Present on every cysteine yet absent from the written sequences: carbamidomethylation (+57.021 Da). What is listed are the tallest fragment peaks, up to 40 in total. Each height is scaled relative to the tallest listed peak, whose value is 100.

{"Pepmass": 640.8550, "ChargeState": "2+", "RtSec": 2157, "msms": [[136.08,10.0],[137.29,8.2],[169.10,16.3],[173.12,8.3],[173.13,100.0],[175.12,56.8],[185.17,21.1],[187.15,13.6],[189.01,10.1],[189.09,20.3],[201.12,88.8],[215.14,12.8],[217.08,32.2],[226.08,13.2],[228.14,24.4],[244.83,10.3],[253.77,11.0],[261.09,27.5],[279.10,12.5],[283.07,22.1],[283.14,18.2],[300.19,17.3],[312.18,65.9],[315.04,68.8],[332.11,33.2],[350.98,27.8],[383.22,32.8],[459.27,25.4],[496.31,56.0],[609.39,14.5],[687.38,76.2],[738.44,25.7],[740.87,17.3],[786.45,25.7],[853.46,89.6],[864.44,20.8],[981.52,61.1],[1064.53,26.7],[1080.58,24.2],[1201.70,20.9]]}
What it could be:
  SIVQDEILAHR - 0.99
Chemical formula: C55H93N17O18
Intensity explained: 52%
Cleavages seen: 9 of 10
From protein: DNA-directed RNA polymerases I and III subunit RPAC1 (POLR1C, O15160)
Species: Homo sapiens
Measured neutral mass: 1279.695 Da
Order not fixed by the main ion series: S1-I2
Matched peaks:
mz,ion
173.13,a(2)
175.12,y(1)
201.12,b(2)
228.14,int(VQ)
300.19,b(3)
312.18,y(2)
383.22,y(3)
496.31,y(4)
609.39,y(5)
738.44,y(6)
853.46,y(7)
981.52,y(8)
1080.58,y(9)

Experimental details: Species of origin: Homo sapiens. Frag. method: HCD.